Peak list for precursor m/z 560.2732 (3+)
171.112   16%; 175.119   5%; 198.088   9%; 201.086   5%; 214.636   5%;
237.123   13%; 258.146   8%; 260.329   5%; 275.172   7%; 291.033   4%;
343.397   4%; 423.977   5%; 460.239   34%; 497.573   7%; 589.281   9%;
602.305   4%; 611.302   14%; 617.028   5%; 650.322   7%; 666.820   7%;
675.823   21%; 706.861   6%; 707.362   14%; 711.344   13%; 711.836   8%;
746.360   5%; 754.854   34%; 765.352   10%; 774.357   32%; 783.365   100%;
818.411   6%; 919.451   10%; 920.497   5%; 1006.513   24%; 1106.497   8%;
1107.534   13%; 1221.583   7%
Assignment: IGSAENTSTTKEPSEK - 0.99
Modifications: none; Chemical formula: C68H115N19O30; Theoretical neutral mass: 1677.8057 Da; Intensity explained: 71%; Bonds covered: 10 of 15; Source protein: E3 ubiquitin-protein ligase RBBP6 (Rbbp6, A0A9J7FVJ3); Location: 1219-1234; Organism: Cricetulus griseus; Precursor neutral mass: 1677.798 Da; Residues the ladder does not order: S8-T9, T10-K11, P13-K16
Labelled peaks:
  460.24 y4
  589.28 y5
  818.41 y7
  1006.51 y9
  1107.53 y10
  1221.58 y11
  611.30 y11++
  675.82 y12++
  711.34 y13++
  754.85 y14++
  783.37 y15++
  171.11 b2
  258.15 b3
  602.31 y11-H2O++
  666.82 y12-H2O++
  774.36 y15-H2O++
  201.09 internal AE

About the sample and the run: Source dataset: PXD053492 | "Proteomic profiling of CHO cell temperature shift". The sample under study is from Cricetulus griseus. Conditions of this sample: strain: CHO-K1 (monoclonal antibody producing); material: cells; medium: SFM-II; treatment: temperature shift to 31 °C. Protein digestion was performed with trypsin. Which instrument and fragmentation? Orbitrap Eclipse and HCD.